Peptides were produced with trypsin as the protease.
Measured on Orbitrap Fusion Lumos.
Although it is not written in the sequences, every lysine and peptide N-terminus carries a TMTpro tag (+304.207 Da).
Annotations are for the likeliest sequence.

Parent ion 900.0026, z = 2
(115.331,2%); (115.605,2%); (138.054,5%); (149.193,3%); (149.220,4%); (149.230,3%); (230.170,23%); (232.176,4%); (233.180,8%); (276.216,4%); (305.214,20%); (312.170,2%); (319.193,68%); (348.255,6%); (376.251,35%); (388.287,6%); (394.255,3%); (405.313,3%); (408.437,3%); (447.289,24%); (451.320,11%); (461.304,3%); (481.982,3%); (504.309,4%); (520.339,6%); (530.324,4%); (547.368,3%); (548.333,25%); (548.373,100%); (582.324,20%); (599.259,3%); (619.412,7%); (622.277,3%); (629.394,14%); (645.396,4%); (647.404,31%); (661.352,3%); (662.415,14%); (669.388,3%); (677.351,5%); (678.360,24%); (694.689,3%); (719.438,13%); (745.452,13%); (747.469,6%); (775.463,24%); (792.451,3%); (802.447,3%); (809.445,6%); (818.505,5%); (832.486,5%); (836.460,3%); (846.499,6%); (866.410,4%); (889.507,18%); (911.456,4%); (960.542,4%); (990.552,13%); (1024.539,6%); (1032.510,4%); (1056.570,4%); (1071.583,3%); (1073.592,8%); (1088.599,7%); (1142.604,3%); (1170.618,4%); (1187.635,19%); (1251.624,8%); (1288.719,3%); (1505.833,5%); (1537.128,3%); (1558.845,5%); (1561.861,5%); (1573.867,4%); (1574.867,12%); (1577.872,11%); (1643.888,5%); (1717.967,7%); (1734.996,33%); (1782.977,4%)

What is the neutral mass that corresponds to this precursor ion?
Computed: 1797.991 Da. Method: (m/z − 1.00728) × 2.

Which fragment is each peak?
whole tag (305.21), a1 (348.26), b1 (376.25), b2 (447.29), y1 (451.32), a3 (520.34), b3-H2O (530.32), b3 (548.33), y2 (548.37), a4 (619.41), b4-H2O (629.39), b4 (647.40), y3 (662.42), y4-CH4SO (745.45), a5 (747.47), b5 (775.46), y4 (809.45), y5-CH4SO (846.50), b6 (889.51), y6-CH4SO (960.54), b7 (990.55), y6 (1024.54), b8-CH4SO (1073.59), y7-CH4SO (1088.60), b9-CH4SO (1187.64), b9 (1251.62), y9-CH4SO (1288.72)

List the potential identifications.
AATVQNTM(+15.99)NPK (confidence 99%)

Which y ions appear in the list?
y1, y2, y3, y4 and y6.